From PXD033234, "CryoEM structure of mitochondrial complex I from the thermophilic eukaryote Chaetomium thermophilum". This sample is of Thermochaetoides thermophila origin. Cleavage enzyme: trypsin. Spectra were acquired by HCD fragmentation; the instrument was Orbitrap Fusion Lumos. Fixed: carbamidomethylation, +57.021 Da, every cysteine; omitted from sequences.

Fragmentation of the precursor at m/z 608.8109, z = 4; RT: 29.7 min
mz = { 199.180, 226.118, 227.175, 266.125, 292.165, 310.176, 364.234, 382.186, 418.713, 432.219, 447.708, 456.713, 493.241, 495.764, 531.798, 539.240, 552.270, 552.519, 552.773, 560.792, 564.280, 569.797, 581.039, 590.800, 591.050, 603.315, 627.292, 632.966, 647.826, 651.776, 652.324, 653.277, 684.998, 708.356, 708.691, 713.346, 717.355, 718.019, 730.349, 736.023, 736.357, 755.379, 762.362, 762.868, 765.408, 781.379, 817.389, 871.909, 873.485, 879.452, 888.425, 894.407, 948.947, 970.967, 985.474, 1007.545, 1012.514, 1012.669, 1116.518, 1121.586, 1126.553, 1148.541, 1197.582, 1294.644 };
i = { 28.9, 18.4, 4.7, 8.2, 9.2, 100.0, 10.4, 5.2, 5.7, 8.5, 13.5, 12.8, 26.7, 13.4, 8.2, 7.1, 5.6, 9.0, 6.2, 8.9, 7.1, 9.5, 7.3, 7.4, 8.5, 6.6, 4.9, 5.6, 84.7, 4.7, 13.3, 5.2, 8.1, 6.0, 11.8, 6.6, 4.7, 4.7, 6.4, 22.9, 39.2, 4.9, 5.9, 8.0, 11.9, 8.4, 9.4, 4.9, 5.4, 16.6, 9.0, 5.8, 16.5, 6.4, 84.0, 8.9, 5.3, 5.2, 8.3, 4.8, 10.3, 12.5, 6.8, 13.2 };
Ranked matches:
* IIHQCLNKMPAGPVRYEDYK, probability 0.99
Mods: only the fixed ones | Backbone bonds with an ion: 11 of 19 | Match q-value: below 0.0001 | Protein match: NADH-ubiquinone oxidoreductase 49 kDa subunit-like protein (CTHT_0057080, G0SCG0) | Position in protein: 386-405 | Stretches of unproven order: G12-D18, Y19-K20
Peak assignments: y2 +YK = 310.176; y9 = 1126.553; y10 +A = 1197.582; y11 +P = 1294.644; y11 2+ = 647.826; y11 3+ = 432.219; y12 2+ +M = 713.346; y16 2+ = 970.967; y18 3+ +HQ = 736.023; y18 4+ = 552.270; b2 +II = 227.175; b3 +H = 364.234; b5 +QC = 652.324; b6 +L = 765.408; b7 +N = 879.452; b8 +K = 1007.545; b9 2+ +M = 569.797; b18 3+ = 708.356; y2-H2O = 292.165; b8-NH3 2+ = 495.764; b9-H2O 2+ = 560.792; a2 = 199.180; int PAG = 226.118; int HQ = 266.125; int IHQC = 539.240; y18 4+ iso1 = 552.519; y18 4+ iso2 = 552.773; b18 3+ iso1 = 708.691; y18 3+ iso1 = 736.357